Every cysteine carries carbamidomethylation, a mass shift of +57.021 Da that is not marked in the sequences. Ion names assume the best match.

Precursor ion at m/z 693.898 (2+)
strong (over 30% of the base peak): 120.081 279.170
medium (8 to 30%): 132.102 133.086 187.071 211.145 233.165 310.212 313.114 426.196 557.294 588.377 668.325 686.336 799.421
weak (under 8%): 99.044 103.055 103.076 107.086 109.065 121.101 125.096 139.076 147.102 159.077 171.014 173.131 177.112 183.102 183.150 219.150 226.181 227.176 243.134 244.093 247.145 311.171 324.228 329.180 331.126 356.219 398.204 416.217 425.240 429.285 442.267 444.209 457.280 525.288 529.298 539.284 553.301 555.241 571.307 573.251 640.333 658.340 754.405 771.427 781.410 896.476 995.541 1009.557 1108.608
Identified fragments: none made
Matches: no confident match
Measured neutral mass: 1385.781 Da

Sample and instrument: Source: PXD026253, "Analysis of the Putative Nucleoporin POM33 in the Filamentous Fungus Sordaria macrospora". The sample was obtained from Sordaria macrospora. Sample conditions: material: mycelium; medium: biomalt maize medium (BMM), liquid; time: 3 days growth; extract: anti-TagRFP-T pulldown, in-gel tryptic digest. Digestion enzyme: trypsin. Data acquired on Q Exactive HF. Processing: isotope clusters collapsed and converted to charge 1; other peaks left as measured.